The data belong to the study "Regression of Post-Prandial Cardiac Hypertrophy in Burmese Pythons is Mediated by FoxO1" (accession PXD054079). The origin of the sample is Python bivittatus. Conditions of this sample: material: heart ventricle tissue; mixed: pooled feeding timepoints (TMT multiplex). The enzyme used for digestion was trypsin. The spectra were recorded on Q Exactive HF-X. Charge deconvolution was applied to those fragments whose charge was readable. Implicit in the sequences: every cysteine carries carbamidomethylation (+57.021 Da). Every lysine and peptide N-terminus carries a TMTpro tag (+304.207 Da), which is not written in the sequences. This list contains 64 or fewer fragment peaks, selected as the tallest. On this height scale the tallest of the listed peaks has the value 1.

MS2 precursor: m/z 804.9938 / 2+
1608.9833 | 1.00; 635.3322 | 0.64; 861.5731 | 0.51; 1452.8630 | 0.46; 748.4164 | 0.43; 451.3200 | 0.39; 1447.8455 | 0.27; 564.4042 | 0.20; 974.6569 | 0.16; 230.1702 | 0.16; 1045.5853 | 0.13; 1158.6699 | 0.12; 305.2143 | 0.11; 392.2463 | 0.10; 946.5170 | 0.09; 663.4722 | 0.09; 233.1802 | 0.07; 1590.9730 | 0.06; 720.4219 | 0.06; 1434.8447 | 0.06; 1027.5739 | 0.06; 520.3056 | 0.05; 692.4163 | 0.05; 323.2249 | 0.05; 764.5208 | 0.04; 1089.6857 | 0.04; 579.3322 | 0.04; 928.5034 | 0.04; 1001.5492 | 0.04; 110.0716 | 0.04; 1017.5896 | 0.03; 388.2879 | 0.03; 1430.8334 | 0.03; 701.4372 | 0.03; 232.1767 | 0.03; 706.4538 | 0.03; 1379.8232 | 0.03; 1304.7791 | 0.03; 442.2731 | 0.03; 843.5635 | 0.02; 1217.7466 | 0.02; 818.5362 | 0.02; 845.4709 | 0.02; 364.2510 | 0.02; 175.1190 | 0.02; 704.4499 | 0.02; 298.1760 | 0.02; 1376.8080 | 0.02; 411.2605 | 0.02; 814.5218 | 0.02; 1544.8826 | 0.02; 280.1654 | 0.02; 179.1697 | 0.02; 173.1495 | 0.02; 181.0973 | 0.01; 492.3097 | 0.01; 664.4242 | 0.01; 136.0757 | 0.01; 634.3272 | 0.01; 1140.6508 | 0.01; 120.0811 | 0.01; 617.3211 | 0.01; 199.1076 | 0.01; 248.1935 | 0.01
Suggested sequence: SQDLPTVIK
Estimated probability: 0.99
Other candidates: none
Formula: C60[13C]14H127N13[15N]4O21
Calculated mass: 1607.9744 Da
Backbone bonds with an ion: 8 of 8
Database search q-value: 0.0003
Protein: Leucyl-cystinyl aminopeptidase (LNPEP, A0A9F2QXR8)
Position in protein: 921-929
Protein's organism: Python bivittatus
Neutral mass: 1607.973 Da
Residues the ladder does not order: none
Labelled peaks: 181.0973 (internal-PT-H2O) | 199.1076 (internal-PT) | 280.1654 (internal-PTV-H2O) | 298.1760 (internal-PTV) | 305.2143 (tag ion) | 364.2510 (a(1)) | 392.2463 (b(1)) | 411.2605 (internal-LPTV) | 451.3200 (y(1)) | 492.3097 (a(2)) | 520.3056 (b(2)) | 564.4042 (y(2)) | 617.3211 (b(3)-H2O) | 635.3322 (b(3)) | 663.4722 (y(3)) | 720.4219 (a(4)) | 748.4164 (b(4)) | 764.5208 (y(4)) | 843.5635 (y(5)-H2O) | 845.4709 (b(5)) | 861.5731 (y(5)) | 928.5034 (b(6)-H2O) | 946.5170 (b(6)) | 974.6569 (y(6)) | 1017.5896 (a(7)) | 1027.5739 (b(7)-H2O) | 1045.5853 (b(7)) | 1089.6857 (y(7)) | 1140.6508 (b(8)-H2O) | 1158.6699 (b(8)) | 1217.7466 (y(8)) | 1608.9833 (precursor)